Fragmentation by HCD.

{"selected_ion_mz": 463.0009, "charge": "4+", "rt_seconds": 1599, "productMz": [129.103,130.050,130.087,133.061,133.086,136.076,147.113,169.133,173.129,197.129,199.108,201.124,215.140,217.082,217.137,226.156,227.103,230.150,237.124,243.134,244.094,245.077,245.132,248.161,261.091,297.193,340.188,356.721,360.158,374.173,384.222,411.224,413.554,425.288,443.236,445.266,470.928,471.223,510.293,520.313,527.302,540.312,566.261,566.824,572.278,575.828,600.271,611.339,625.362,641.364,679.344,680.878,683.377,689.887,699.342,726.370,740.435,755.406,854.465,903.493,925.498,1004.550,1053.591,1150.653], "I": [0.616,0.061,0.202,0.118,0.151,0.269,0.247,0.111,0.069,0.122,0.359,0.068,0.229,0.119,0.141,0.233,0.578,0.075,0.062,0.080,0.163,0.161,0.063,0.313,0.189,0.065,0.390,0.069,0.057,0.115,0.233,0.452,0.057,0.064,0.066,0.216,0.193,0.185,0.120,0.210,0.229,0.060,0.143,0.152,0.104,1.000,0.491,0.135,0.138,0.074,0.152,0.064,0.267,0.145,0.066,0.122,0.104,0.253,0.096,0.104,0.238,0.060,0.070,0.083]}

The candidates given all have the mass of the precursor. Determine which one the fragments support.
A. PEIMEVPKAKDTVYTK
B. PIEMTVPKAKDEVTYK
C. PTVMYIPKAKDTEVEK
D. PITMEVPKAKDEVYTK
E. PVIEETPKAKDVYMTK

A, that is, PEIMEVPKAKDTVYTK. Matched b and y ions by option: 22 for A, 8 for B, 2 for C, 6 for D and 3 for E.

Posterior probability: 99%
Fragment ions:
575.828,y10^2+
129.103,y1-H2O
227.103,b2
600.271,b5
411.224,y3
340.188,b3
199.108,a2
248.161,y2
136.076,immonium Y
755.406,y13^2+
147.113,y1
925.498,y8
226.156,int. PK
384.222,y10^3+
215.140,int. EI-CO
527.302,y9^2+
130.087,y1-NH3
261.091,int. ME
471.223,b4
566.824,y10-H2O^2+
689.887,y12^2+
217.137,int. IM-CO
625.362,y11^2+
611.339,y5
197.129,int. VP
726.370,y6
510.293,y4
217.082,int. DT
374.173,int. EIM
169.133,int. VP-CO
572.278,a5
854.465,y7
1150.653,y10
243.134,int. EI
230.150,y2-H2O
641.364,int. PKAKDT
1053.591,y9
173.129,int. TV-CO
201.124,int. TV
443.236,a4
699.342,b6
297.193,int. PKA
680.878,y12-H2O^2+
425.288,int. PKAK
245.132,int. IM
540.312,int. PKAKD
413.554,b11^3+
360.158,int. MEV